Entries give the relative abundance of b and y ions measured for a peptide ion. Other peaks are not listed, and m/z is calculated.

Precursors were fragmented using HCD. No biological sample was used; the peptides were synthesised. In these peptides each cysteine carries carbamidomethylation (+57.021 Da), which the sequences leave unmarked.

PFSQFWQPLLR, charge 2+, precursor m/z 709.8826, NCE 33
mz 175.12 abund 218 = y1
mz 245.13 abund 352 = b2
mz 288.20 abund 52 = y2
mz 332.16 abund 155 = b3
mz 401.29 abund 22 = y3
mz 460.22 abund 120 = b4
mz 498.34 abund 533 = y4
mz 607.29 abund 48 = b5
mz 626.40 abund 252 = y5
mz 793.37 abund 23 = b6
mz 812.48 abund 659 = y6
mz 921.43 abund 30 = b7
mz 959.55 abund 517 = y7
mz 1087.60 abund 227 = y8
mz 1174.64 abund 1000 = y9
mz 1321.71 abund 359 = y10

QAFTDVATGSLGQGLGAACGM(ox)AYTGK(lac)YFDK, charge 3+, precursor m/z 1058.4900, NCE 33
mz 147.11 abund 294 = y1
mz 200.10 abund 344 = b2
mz 262.14 abund 481 = y2
mz 347.17 abund 311 = b3
mz 409.21 abund 522 = y3
mz 448.22 abund 78 = b4
mz 563.25 abund 163 = b5
mz 572.27 abund 809 = y4
mz 662.31 abund 224 = b6
mz 733.35 abund 225 = b7
mz 772.39 abund 310 = y5
mz 829.41 abund 815 = y6
mz 834.40 abund 107 = b8
mz 891.42 abund 73 = b9
mz 930.46 abund 1000 = y7
mz 978.45 abund 81 = b10
mz 1093.52 abund 776 = y8
mz 1148.56 abund 79 = b12
mz 1164.56 abund 570 = y9
mz 1311.59 abund 54 = y10
mz 1333.64 abund 93 = b14
mz 1368.61 abund 350 = y11

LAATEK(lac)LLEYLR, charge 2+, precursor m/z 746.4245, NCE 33
mz 175.12 abund 358 = y1
mz 185.13 abund 873 = b2
mz 256.17 abund 229 = b3
mz 288.20 abund 140 = y2
mz 357.21 abund 61 = b4
mz 451.27 abund 379 = y3
mz 580.31 abund 586 = y4
mz 686.37 abund 62 = b6
mz 693.39 abund 861 = y5
mz 799.46 abund 32 = b7
mz 806.48 abund 1000 = y6
mz 1006.59 abund 892 = y7
mz 1135.64 abund 663 = y8
mz 1236.68 abund 718 = y9
mz 1307.72 abund 567 = y10
mz 1378.76 abund 184 = y11

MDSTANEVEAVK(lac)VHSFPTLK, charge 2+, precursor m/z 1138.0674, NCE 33
mz 147.11 abund 131 = y1
mz 247.07 abund 360 = b2
mz 260.20 abund 173 = y2
mz 334.11 abund 135 = b3
mz 361.24 abund 95 = y3
mz 435.15 abund 57 = b4
mz 458.30 abund 1000 = y4
mz 506.19 abund 102 = b5
mz 605.37 abund 313 = y5
mz 620.23 abund 92 = b6
mz 692.40 abund 436 = y6
mz 749.28 abund 297 = b7
mz 829.46 abund 910 = y7
mz 848.35 abund 86 = b8
mz 928.53 abund 489 = y8
mz 971.52 abund 95 = y17²⁺
mz 1048.43 abund 55 = b10
mz 1128.64 abund 673 = y9
mz 1147.49 abund 36 = b11
mz 1227.71 abund 372 = y10
mz 1298.75 abund 438 = y11
mz 1347.61 abund 40 = b12
mz 1427.79 abund 795 = y12
mz 1526.86 abund 395 = y13
mz 1655.90 abund 132 = y14
mz 1670.77 abund 40 = b15
mz 1769.94 abund 140 = y15
mz 1840.98 abund 42 = y16